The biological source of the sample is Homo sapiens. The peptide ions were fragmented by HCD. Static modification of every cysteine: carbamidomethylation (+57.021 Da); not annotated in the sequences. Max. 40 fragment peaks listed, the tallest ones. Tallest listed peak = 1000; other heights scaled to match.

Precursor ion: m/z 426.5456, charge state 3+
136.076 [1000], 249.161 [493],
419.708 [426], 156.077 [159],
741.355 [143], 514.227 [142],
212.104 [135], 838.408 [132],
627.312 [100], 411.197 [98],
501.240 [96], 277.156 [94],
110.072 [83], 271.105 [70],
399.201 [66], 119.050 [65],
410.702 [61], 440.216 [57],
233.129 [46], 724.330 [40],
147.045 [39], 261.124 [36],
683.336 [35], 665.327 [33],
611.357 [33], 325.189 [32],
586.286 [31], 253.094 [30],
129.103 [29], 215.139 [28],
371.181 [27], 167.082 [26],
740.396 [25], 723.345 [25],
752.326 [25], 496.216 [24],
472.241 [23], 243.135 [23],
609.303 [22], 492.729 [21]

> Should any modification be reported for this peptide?
No.

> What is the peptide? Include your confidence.
YLYPNIDKDH, almost certain

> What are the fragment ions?
156.077 = y1 +H, 271.105 = y2 +D, 399.201 = y3 +K, 514.227 = y4 +D, 627.312 = y5 +I, 741.355 = y6 +N, 371.181 = y6++, 838.408 = y7 +P, 419.708 = y7++, 501.240 = y8++ +Y, 277.156 = b2 +YL, 440.216 = b3 +Y, 253.094 = y2-H2O, 496.216 = y4-H2O, 609.303 = y5-H2O, 723.345 = y6-H2O, 724.330 = y6-NH3, 410.702 = y7-H2O++, 411.197 = y7-NH3++, 492.729 = y8-NH3++, 249.161 = a2, 212.104 = int PN, 233.129 = int YP-CO, 261.124 = int YP, 325.189 = int PNI, 472.241 = int IDKD, 683.336 = int PNIDKD, 110.072 = Imm-H, 136.076 = Imm-Y

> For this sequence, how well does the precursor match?
The expected m/z is 426.5435, making the error +4.8 ppm.

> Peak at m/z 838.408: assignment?
For m/z 838.408, the assignment is y7: the last 7 residues (PNIDKDH), charge 1+.